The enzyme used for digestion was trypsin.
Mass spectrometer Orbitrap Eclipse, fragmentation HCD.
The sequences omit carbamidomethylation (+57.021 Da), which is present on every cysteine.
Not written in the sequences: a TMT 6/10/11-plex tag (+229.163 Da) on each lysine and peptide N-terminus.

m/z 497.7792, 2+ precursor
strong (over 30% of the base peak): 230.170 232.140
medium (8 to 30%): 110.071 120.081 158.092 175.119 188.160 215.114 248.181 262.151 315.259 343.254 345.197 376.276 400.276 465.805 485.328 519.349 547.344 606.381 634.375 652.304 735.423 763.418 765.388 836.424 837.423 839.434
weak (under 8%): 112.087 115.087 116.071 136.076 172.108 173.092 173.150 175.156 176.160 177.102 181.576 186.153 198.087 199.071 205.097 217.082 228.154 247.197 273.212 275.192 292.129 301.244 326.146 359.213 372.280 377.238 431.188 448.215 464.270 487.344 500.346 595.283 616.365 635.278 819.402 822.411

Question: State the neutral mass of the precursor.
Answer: (m/z − 1.00728) × 2 = 993.544 Da.

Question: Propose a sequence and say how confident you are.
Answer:
1. IGFSEGR, confident

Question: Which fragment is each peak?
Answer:
ion	m/z
imm R-NH3	112.087
imm F	120.081
y1-NH3	158.092
y1	175.119
y2-NH3	215.114
intact tag	230.170
y2	232.140
int GFS	292.129
a1	315.259
b1	343.254
a2	372.280
b2	400.276
y4-NH3	431.188
y4	448.215
a3	519.349
b3	547.344
y5	595.283
a4	606.381
b4-H2O	616.365
b4	634.375
y6-NH3	635.278
y6	652.304
a5	735.423
b5	763.418

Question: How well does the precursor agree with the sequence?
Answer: The mass error is -0.8 ppm, as the calculated m/z is 497.7796.

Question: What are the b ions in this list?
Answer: b1, b2, b3, b4 and b5.

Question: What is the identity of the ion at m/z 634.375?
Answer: The peak at m/z 634.375 comes from b4, that is, the first 4 residues (IGFS), charge 1+.